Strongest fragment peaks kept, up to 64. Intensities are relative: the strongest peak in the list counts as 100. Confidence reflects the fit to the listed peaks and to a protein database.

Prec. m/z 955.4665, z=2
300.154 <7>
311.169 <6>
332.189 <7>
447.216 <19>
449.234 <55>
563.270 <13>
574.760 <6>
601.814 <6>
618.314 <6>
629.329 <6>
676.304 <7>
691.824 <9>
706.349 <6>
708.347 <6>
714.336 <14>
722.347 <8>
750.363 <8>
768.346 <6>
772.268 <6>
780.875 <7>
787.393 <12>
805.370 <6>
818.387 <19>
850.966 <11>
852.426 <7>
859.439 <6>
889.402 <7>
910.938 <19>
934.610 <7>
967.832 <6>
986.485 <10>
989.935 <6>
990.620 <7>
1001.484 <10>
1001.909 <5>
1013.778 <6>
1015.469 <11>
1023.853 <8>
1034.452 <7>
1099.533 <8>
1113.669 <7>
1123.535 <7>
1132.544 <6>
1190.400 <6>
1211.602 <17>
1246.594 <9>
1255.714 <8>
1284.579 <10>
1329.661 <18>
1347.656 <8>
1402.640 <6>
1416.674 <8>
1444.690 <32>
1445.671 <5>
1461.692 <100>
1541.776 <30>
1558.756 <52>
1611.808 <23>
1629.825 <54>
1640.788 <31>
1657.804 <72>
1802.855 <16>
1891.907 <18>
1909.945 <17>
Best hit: FALDPDKPTNFTNPVYA (high)
Modifications: none
Chemical formula: C89H128N20O27
Monoisotopic mass: 1908.9258 Da
Precursor mass error: -3.8 ppm
Explained intensity: 56%
Cleavages seen: 10 of 16
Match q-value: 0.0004
Protein match: Prolow-density lipoprotein receptor-related protein 1 (LRP1, Q07954)
Residues: 4492-4508
Measured neutral mass: 1908.918 Da
Order taken from the database: F1-L3, P5-K7, P8-N10
Interpreted peaks:
1461.692  b13
1657.804  b15
449.234  y4
1629.825  a15
1558.756  b14
1640.788  b15-NH3
447.216  b4
910.938  b16++
1329.661  b12-H2O
1802.855  b16-H2O
563.270  y5
787.393  b7
1246.594  b11
1347.656  b12
722.347  b13-H2O++
1099.533  b10
332.189  b3
300.154  internal-ALD
1123.535  y10
780.875  y14-H2O++
311.169  internal-NPV
1445.671  y13-H2O

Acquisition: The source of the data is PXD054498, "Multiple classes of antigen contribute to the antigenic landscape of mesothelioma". Taxonomy: Homo sapiens. The sample: material: pleural effusion cells; clinical group: epithelioid malignant pleural mesothelioma; extract: HLA class I peptides (W6/32 immunoprecipitation). The analysis was done without digesting the sample with a protease. The experiment used Bruker Daltonics timsTOF series as its mass spectrometer.